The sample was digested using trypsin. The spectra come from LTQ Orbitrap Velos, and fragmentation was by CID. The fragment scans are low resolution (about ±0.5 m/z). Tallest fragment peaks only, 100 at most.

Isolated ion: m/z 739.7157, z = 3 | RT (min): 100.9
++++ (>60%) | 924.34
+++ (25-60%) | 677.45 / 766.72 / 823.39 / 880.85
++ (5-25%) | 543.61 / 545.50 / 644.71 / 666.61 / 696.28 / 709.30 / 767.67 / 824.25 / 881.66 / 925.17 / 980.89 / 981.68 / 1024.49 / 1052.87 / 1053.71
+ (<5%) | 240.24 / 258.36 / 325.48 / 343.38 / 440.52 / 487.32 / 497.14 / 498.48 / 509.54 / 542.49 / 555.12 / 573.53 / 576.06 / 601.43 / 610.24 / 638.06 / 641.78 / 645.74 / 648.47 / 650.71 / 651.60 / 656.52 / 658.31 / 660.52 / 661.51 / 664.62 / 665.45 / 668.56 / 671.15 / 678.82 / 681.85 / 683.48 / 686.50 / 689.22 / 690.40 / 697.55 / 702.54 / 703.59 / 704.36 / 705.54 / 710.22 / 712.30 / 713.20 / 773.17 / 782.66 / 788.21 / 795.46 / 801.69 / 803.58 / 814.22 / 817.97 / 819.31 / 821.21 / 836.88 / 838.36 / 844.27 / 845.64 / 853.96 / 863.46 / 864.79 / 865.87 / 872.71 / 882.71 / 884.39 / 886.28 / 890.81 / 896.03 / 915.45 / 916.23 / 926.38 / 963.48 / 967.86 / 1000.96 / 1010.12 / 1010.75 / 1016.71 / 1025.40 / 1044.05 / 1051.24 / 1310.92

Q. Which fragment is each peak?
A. {"b_10++": 509.54, "y_10++": 543.61, "y_5+": 545.50, "y_12++": 644.71, "y_6+": 660.52, "b_7-H2O+": 668.56, "b_7+": 686.50, "y_13++": 709.30, "y_14++": 766.72, "y_15++": 823.39, "b_17++": 872.71, "y_16++": 880.85, "y_17++": 924.34, "y_18++": 980.89, "y_19++": 1024.49, "y_20++": 1052.87}

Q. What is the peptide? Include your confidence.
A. LGSLSDLDESDLGRVDAVSIR, probability 99%

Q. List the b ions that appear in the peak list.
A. b7, b10 and b17.

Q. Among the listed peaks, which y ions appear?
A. y5, y6, y10, y12, y13, y14, y15, y16, y17, y18, y19 and y20.

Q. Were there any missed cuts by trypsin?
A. 1, C-terminal to R14.

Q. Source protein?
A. Thermosome subunit 3 (cct3, Q9HHA2), residues 331 to 351.